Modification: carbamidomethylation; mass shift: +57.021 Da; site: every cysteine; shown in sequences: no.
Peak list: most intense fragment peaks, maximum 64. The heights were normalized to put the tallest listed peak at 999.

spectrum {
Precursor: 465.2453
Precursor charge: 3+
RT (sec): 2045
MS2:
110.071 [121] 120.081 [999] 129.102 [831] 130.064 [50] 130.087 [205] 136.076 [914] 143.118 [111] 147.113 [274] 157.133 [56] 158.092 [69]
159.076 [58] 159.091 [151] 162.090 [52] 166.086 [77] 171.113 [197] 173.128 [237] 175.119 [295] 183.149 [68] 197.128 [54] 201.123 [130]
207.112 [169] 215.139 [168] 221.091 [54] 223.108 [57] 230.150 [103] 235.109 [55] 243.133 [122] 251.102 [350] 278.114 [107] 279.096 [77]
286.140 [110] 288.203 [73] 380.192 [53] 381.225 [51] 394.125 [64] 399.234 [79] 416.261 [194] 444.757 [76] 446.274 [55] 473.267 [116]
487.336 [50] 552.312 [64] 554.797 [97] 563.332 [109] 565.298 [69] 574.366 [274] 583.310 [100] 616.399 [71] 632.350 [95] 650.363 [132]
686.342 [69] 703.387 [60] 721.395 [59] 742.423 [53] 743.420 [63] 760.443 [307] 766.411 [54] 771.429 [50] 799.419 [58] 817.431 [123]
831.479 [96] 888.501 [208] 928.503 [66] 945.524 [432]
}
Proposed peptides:
1. LGDYGGAWSRALK (0.99)
Modifications: none
Molecular formula: C63H96N18O18
Monoisotopic mass: 1392.7150 Da
Error: -0.7 ppm
Intensity explained: 48%
Bond coverage: 9 of 12
Residues the ladder does not order: L1-G2, R10-L12
Fragment matches:
- 129.10: y(1)-H2O
- 130.09: y(1)-NH3
- 136.08: immonium Y
- 143.12: a(2)
- 147.11: y(1)
- 159.09: immonium W
- 171.11: b(2)
- 278.11: internal-YGG
- 286.14: b(3)
- 444.76: y(8)^2
- 473.27: y(9)^2
- 487.34: y(4)
- 554.80: y(10)^2
- 574.37: y(5)
- 743.42: y(6)-NH3
- 760.44: y(6)
- 831.48: y(7)
- 888.50: y(8)
- 928.50: y(9)-NH3
- 945.52: y(9)

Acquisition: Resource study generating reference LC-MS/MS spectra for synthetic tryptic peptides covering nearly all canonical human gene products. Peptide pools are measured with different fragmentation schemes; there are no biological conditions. Recorded for this sample: run type: standard. The data were collected using HCD fragmentation. Material: synthetic peptides.